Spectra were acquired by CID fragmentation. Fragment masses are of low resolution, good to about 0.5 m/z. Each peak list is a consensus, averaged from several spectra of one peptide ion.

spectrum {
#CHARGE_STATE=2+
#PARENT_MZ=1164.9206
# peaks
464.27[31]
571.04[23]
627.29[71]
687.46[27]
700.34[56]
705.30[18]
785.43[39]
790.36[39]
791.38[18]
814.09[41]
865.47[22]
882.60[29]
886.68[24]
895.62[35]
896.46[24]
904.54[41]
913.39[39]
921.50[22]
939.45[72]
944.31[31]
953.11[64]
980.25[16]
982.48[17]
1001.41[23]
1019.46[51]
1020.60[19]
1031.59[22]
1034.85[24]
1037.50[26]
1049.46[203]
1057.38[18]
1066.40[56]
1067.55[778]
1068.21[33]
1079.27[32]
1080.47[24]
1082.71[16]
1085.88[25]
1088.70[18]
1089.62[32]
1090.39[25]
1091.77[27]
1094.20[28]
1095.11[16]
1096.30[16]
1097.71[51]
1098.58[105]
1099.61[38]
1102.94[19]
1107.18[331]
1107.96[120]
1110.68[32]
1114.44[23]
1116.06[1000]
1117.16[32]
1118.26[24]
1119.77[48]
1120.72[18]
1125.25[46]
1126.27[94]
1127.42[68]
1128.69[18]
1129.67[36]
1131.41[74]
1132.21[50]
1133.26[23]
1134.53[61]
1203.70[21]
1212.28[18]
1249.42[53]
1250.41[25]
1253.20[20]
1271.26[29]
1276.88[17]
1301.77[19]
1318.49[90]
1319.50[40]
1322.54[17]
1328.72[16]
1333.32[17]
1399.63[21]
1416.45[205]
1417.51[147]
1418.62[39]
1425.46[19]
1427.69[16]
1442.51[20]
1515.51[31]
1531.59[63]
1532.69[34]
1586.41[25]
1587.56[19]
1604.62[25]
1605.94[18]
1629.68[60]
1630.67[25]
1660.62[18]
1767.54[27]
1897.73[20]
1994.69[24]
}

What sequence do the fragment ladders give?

Precursor m/z = 1164.9206, charge = 2+, neutral mass = 2327.827 Da.

y series read C-terminus first; origin at water plus a proton (19.018):
y ion 464.27: +445.25 = an unassigned stretch
y ion 627.29: +163.02 = Y
y ion 790.36: +163.07 = Y
y ion 904.54: +114.18 = N
y ion 1019.46: +114.92 = D
y ion 1134.53: +115.07 = D
y ion 1249.42: +114.89 = D
y ion 1416.45: +167.03 = an unassigned stretch
y ion 1515.51: +99.06 = V
y ion 1629.68: +114.17 = N
Last y ion to whole peptide (MH+): 699.15 = an unassigned stretch

In the b series, reading runs from the N-terminus and begins at a proton (1.007):
b ion 571.04: +570.03 = an unassigned stretch
b ion 700.34: +129.30 = E
b ion 913.39: +213.05 = maybe G + R, or N + V; order not shown
b ion 1425.46: +512.07 = an unassigned stretch
b ion 1994.69: +569.23 = an unassigned stretch
The last b ion falls 316.13 short of MH+ minus water, which corresponds to an unassigned stretch

From b 1994.69, y 464.27 and the neutral mass: 129.12 = E

What the steps support is [570.03]ENV[167.03]DDDNYYE[316.13]; they leave the rest open.

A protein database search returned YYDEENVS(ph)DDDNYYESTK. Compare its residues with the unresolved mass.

570.03 Da is YYDE, whose residues add up to 570.196.
167.03 Da is S(ph), whose residues add up to 166.998.
316.13 Da is STK, whose residues add up to 316.175.
Its calculated mass is 2327.827 Da, and the precursor gives 2327.827.

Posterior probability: 0.99
Ion assignments: 464.27 = y4+, 571.04 = b4+, 627.29 = y5+, 700.34 = b5+, 790.36 = y6+, 791.38 = y6+ isotope, 904.54 = y7+, 913.39 = b7+, 982.48 = b8-H3PO4+, 1001.41 = y8-H2O+, 1019.46 = y8+, 1020.60 = y8+ isotope, 1116.06 = prec-H3PO4++, 1134.53 = y9+, 1249.42 = y10+, 1250.41 = y10+ isotope, 1318.49 = y11-H3PO4+, 1319.50 = y11-H3PO4+ isotope, 1416.45 = y11+, 1425.46 = b11+, 1515.51 = y12+, 1531.59 = y13-H3PO4+, 1532.69 = y13-H3PO4+ isotope, 1604.62 = b13-H3PO4+, 1629.68 = y13+, 1630.67 = y13+ isotope, 1660.62 = y14-H3PO4+, 1767.54 = b14-H3PO4+, 1994.69 = b15+